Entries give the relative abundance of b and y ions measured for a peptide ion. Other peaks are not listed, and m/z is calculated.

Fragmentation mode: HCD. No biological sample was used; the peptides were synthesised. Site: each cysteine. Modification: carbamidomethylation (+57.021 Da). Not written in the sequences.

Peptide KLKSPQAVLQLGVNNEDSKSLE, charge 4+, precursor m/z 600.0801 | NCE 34
148.060 = 86 <y1>
242.186 = 10 <b2>
261.145 = 12 <y2>
277.687 = 2 <b5++>
341.716 = 3 <b6++>
348.177 = 3 <y3>
365.229 = 13 <b10+++>
370.281 = 6 <b3>
377.235 = 15 <b7++>
402.924 = 3 <b11+++>
421.931 = 6 <b12+++>
426.769 = 46 <b8++>
457.313 = 6 <b4>
461.212 = 3 <y8++>
476.271 = 15 <y4>
483.311 = 47 <b9++>
492.968 = 1 <b14+++>
518.233 = 3 <y9++>
530.982 = 2 <b15+++>
547.340 = 100 <b10++>
563.304 = 27 <y5>
573.997 = 1 <b16+++>
603.882 = 17 <b11++>
632.393 = 42 <b12++>
678.330 = 41 <y6>
681.927 = 12 <b13++>
682.425 = 15 <b6>
738.948 = 5 <b14++>
753.462 = 12 <b7>
795.970 = 3 <b15++>
807.373 = 15 <y7>
852.530 = 19 <b8>
921.416 = 11 <y8>
965.614 = 11 <b9>
1035.459 = 11 <y9>
1093.673 = 5 <b10>
1263.778 = 2 <b12>

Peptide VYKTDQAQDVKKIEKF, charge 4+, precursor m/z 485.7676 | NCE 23
166.086 = 3 <y1>
263.139 = 4 <b2>
304.158 = 3 <b5++>
368.187 = 1 <b6++>
402.568 = 1 <y10+++>
446.287 = 20 <y7++>
503.800 = 4 <y8++>
517.279 = 1 <y13+++>
525.249 = 6 <b9++>
559.977 = 43 <y14+++>
567.830 = 7 <y9++>
592.328 = 4 <b15+++>
603.348 = 9 <y10++>
614.332 = 100 <y15+++>
667.377 = 3 <y11++>
775.415 = 6 <y13++>

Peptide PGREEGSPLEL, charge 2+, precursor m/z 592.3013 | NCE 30
132.102 = 16 <y1>
261.145 = 15 <y2>
311.183 = 3 <b3>
313.648 = 2 <b6++>
357.164 = 15 <b7++>
374.229 = 2 <y3>
405.691 = 99 <b8++>
440.225 = 3 <b4>
462.233 = 59 <b9++>
471.281 = 21 <y4>
526.754 = 100 <b10++>
558.313 = 1 <y5>
569.268 = 9 <b5>
626.289 = 6 <b6>
713.321 = 67 <b7>
810.374 = 2 <b8>
923.458 = 70 <b9>
1052.501 = 19 <b10>
1086.543 = 2 <y10>

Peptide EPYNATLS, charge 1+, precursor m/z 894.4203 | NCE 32
219.134 = 22 <y2>
227.103 = 28 <b2>
320.182 = 17 <y3>
390.166 = 22 <b3>
504.209 = 72 <b4>
575.246 = 100 <b5>
676.294 = 67 <b6>
765.378 = 17 <y7>
789.378 = 22 <b7>

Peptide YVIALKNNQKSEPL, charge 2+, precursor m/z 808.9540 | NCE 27
132.102 = 3 <y1>
229.155 = 100 <y2>
263.139 = 36 <b2>
358.197 = 3 <y3>
376.223 = 16 <b3>
445.229 = 1 <y4>
447.260 = 24 <b4>
529.285 = 3 <y9++>
560.344 = 8 <b5>
573.324 = 7 <y5>
585.828 = 3 <y10++>
586.843 = 2 <b10++>
621.346 = 12 <y11++>
630.359 = 6 <b11++>
677.888 = 24 <y12++>
688.439 = 2 <b6>
694.880 = 36 <b12++>
727.422 = 3 <y13++>
743.407 = 6 <b13++>
802.482 = 3 <b7>
815.426 = 3 <y7>
916.525 = 2 <b8>
929.469 = 11 <y8>
1044.584 = 5 <b9>
1057.564 = 16 <y9>
1170.648 = 9 <y10>
1172.679 = 7 <b10>
1241.685 = 11 <y11>
1259.711 = 4 <b11>
1354.769 = 6 <y12>
1388.753 = 38 <b12>

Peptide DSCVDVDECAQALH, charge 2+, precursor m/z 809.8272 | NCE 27
156.077 = 29 <y1>
203.066 = 6 <b2>
269.161 = 11 <y2>
340.198 = 27 <y3>
363.097 = 64 <b3>
462.165 = 24 <b4>
468.257 = 10 <y4>
539.294 = 15 <y5>
577.192 = 30 <b5>
628.782 = 1 <y11++>
676.261 = 15 <b6>
699.324 = 23 <y6>
708.798 = 11 <y12++>
791.288 = 2 <b7>
828.367 = 25 <y7>
920.330 = 3 <b8>
943.394 = 95 <y8>
1042.462 = 35 <y9>
1157.489 = 100 <y10>
1256.558 = 21 <y11>

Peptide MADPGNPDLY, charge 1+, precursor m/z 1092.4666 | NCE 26
295.165 = 4 <y2>
318.112 = 5 <b3>
415.165 = 2 <b4>
472.186 = 3 <b5>
507.245 = 68 <y4>
586.229 = 89 <b6>
621.288 = 8 <y5>
683.282 = 6 <b7>
775.362 = 100 <y7>
798.309 = 9 <b8>
890.389 = 21 <y8>
911.393 = 41 <b9>

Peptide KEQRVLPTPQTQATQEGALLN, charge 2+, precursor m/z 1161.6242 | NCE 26
246.145 = 2 <y2>
359.229 = 1 <y3>
487.287 = 1 <y5>
542.305 = 2 <b4>
616.330 = 2 <y6>
641.373 = 4 <b5>
744.389 = 3 <y7>
754.457 = 24 <b6>
845.436 = 2 <y8>
853.963 = 6 <b15++>
916.473 = 2 <y9>
918.484 = 19 <b16++>
946.995 = 7 <b17++>
952.557 = 12 <b8>
982.513 = 38 <b18++>
1033.055 = 4 <y19++>
1039.055 = 68 <b19++>
1095.598 = 100 <b20++>
1177.669 = 2 <b10>
1370.691 = 3 <y13>
1406.775 = 2 <b12>
1477.812 = 2 <b13>

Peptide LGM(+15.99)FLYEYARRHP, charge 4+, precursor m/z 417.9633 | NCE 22
318.148 = 12 <b3>
364.518 = 7 <y8+++>
400.220 = 10 <y6++>
464.741 = 38 <y7++>
546.273 = 100 <y8++>
578.301 = 7 <b5>
602.815 = 4 <y9++>
676.349 = 4 <y10++>

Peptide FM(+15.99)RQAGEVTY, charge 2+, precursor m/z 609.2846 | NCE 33
182.081 = 51 <y1>
283.129 = 77 <y2>
295.111 = 2 <b2>
325.658 = 1 <b5++>
354.168 = 4 <b6++>
382.197 = 2 <y3>
418.690 = 30 <b7++>
451.212 = 6 <b3>
468.224 = 7 <b8++>
518.748 = 11 <b9++>
579.271 = 6 <b4>
650.308 = 11 <b5>
707.329 = 10 <b6>
836.372 = 100 <b7>
923.458 = 4 <y8>
935.440 = 45 <b8>
1036.488 = 9 <b9>

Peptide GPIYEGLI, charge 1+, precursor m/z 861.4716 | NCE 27
132.102 = 6 <y1>
155.081 = 29 <b2>
245.186 = 5 <y2>
268.166 = 75 <b3>
302.207 = 10 <y3>
431.229 = 41 <b4>
560.271 = 71 <b5>
594.313 = 38 <y5>
617.293 = 49 <b6>
730.377 = 100 <b7>
804.450 = 3 <y7>